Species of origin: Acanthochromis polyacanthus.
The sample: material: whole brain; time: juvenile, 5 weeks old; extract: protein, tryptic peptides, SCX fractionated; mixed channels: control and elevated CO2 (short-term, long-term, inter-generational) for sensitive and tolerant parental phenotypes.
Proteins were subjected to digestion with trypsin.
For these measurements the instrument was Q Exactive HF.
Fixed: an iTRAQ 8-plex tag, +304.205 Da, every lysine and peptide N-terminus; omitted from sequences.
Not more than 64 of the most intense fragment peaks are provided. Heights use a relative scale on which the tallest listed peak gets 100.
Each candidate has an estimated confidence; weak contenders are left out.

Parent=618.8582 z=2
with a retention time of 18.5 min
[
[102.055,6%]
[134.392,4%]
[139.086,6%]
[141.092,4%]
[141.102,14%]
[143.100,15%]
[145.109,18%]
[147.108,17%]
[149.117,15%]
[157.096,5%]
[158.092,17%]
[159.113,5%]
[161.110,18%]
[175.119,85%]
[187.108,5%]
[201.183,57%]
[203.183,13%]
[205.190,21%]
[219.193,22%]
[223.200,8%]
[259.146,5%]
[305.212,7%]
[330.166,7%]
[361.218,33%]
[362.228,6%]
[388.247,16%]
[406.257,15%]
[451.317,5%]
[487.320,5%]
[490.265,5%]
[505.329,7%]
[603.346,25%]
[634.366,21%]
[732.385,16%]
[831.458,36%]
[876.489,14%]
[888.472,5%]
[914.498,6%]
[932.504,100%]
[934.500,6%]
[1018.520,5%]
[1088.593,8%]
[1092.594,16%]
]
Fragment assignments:
- y1 +R, 175.119
- y3 +SV, 361.218
- y4 +E, 490.265
- y5 +L, 603.346
- y6 +E, 732.385
- y7 +V, 831.458
- b1 +T, 406.257
- b2 +V, 505.329
- b3 +E, 634.366
- b5 +LE, 876.489
- y1-NH3, 158.092
- b2-H2O, 487.320
- int. LES, 330.166
- imm(E), 102.055
- tag ion, 305.212
ID: TVELESVR
Confidence in the match: 0.99
Theoretical neutral mass: 1235.7028 Da
Intensity explained: 41%
Protein: Neurofilament medium chain a (A0A3Q1HS12)
Neutral mass: 1235.702 Da